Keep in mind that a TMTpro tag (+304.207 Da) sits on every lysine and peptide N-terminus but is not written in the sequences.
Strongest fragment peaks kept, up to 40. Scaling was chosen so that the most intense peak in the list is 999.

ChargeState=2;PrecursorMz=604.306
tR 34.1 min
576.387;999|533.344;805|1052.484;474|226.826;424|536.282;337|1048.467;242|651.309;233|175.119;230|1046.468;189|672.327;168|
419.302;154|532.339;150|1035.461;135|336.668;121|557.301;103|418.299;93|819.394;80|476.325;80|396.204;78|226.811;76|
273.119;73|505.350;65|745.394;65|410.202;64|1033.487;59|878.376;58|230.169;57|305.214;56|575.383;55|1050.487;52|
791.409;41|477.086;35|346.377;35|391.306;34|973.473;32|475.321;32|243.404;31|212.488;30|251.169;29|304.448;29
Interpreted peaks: y_1 (175.12) | y_2-NH3 (273.12) | cleaved tag (305.21) | b_4^2 (410.20) | y_4 (536.28) | b_2 (557.30) | y_5 (651.31) | b_3 (672.33) | b_4 (819.39) | b_6 (1033.49)
Call: HDDFVDR (0.95)
Theoretical neutral mass: 1206.5954 Da; Share of listed intensity explained: 23%; Measured neutral mass: 1206.597 Da

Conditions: Digestion enzyme: trypsin. The peptides were measured on Orbitrap Fusion Lumos.